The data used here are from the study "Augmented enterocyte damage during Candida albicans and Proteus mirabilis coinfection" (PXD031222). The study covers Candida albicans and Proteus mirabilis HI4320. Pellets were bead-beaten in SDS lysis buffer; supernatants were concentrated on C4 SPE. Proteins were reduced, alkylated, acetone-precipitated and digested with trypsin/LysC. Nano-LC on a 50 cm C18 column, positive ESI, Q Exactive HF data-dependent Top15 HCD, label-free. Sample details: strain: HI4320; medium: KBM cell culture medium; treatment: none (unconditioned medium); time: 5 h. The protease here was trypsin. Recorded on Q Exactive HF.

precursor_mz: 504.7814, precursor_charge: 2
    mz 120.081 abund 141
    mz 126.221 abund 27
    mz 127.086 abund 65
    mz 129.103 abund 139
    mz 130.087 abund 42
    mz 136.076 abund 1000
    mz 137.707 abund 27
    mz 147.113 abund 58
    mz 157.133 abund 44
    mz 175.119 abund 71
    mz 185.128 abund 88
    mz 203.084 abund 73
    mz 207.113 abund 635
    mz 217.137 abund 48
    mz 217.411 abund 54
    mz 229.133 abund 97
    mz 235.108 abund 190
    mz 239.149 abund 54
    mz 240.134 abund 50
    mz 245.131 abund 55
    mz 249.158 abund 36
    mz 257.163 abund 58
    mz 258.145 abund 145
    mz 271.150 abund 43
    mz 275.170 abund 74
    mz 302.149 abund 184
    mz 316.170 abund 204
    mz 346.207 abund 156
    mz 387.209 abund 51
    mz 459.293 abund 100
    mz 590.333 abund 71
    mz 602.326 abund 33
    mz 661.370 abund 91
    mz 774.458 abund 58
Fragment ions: {"147.113": "y1 +K", "275.170": "y2 +Q", "346.207": "y3 +A", "459.293": "y4 +L", "590.333": "y5 +M", "661.370": "y6 +A", "774.458": "y7 +L", "235.108": "b2 +AY", "129.103": "y1-H2O", "130.087": "y1-NH3", "257.163": "y2-H2O", "258.145": "y2-NH3", "207.113": "a2", "157.133": "int LA-CO", "185.128": "int LA", "203.084": "int AM", "217.137": "int ML-CO", "245.131": "int ML", "316.170": "int LAM", "387.209": "int AMLA", "136.076": "Y immonium"}
Peptide call: AYLAMLAQK - firm
Formula: C46H77N11O12S
Monoisotopic mass: 1007.5474 Da
Matched intensity: 79%
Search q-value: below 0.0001
From protein: HTH-type transcriptional repressor PurR (purR, B4EWM9)
Organism: Proteus mirabilis
Observed mass: 1007.548 Da